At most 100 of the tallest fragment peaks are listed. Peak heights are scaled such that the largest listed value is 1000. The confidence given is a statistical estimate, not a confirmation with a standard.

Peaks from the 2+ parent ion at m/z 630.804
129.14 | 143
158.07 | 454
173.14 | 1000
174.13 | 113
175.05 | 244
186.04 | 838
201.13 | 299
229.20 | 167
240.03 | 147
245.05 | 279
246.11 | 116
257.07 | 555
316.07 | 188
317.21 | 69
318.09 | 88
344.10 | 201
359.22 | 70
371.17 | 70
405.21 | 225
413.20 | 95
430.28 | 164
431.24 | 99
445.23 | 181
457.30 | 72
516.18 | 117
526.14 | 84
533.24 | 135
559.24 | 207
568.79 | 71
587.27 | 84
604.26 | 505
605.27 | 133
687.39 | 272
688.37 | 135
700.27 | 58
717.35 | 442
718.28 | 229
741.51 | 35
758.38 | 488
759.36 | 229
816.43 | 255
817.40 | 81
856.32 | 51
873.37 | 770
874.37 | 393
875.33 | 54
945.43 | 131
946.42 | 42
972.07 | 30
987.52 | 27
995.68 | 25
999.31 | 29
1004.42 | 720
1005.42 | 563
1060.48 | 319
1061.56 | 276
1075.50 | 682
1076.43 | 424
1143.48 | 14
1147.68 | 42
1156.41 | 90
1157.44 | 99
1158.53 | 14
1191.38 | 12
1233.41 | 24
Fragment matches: [(175.05, "y1 +R"), (246.11, "y2 +A"), (359.22, "y3 +L"), (430.28, "y4 +A"), (559.24, "y5 +E"), (687.39, "y6 +Q"), (344.10, "y6++"), (758.38, "y7 +A"), (873.37, "y8 +D"), (1004.42, "y9 +M"), (1075.50, "y10 +A"), (186.04, "b2 +NA"), (257.07, "b3 +A"), (413.20, "y4-NH3"), (856.32, "y8-NH3"), (240.03, "b3-NH3"), (371.17, "b4-NH3"), (158.07, "a2"), (229.20, "a3 or y2-NH3"), (688.37, "y6 13C"), (759.36, "y7 13C"), (874.37, "y8 13C"), (1005.42, "y9 13C"), (1076.43, "y10 13C")]
Peptide candidates:
#1 NAAMDAQEALAR (very high, 99%)
Mods: none
Monoisotopic mass: 1259.5928 Da
Intensity explained: 56%
Bond coverage: 10 of 11
Observed mass: 1259.593 Da
Order not shown by the fragments: N1-A2

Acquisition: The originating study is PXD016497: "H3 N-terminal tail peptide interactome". Organism of origin: Xenopus laevis. Sample conditions: material: egg extract; extract: biotinylated H3.3 N-terminal tail peptide pull-down, streptavidin beads. Protein digestion was performed with trypsin. Precursors were fragmented using HCD; instrument: Orbitrap Fusion. Fragment tolerance: 0.5 m/z.